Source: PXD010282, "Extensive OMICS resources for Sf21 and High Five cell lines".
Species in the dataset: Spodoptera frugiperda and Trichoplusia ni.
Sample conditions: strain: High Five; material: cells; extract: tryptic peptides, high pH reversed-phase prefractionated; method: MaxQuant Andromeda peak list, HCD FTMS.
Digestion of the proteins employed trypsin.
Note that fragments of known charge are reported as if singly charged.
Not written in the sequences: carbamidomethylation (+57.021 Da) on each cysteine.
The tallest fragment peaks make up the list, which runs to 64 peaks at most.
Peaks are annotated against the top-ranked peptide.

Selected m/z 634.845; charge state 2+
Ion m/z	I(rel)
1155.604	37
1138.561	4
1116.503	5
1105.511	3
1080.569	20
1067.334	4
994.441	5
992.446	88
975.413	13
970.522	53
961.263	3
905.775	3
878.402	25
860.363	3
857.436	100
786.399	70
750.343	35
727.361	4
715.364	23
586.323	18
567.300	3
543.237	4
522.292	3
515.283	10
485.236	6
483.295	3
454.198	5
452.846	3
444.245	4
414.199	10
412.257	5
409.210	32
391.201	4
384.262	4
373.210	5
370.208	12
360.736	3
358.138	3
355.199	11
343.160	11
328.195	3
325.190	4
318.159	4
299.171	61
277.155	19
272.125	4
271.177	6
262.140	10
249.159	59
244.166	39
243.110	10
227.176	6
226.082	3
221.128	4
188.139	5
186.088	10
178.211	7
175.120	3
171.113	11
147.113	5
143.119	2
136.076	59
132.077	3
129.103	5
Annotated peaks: 129.10 (y1-H2O); 143.12 (a2); 147.11 (y1); 171.11 (b2); 186.09 (int GQ); 244.17 (y2); 271.18 (a3); 272.13 (int AAE); 299.17 (b3); 343.16 (int AAEA); 355.20 (y3-H2O); 370.21 (int GQLA); 373.21 (y3); 384.26 (a4); 412.26 (b4); 444.25 (y4); 483.30 (b5); 515.28 (y5); 586.32 (y6); 715.36 (y7); 786.40 (y8); 857.44 (y9); 970.52 (y10); 1080.57 (y11-H2O); 1138.56 (y12-NH3); 1155.60 (y12)
Sequence: LGQLAAEAAAEPK (about even); IGQLAAEAAAEPK (about even)
Precursor neutral mass: 1267.675 Da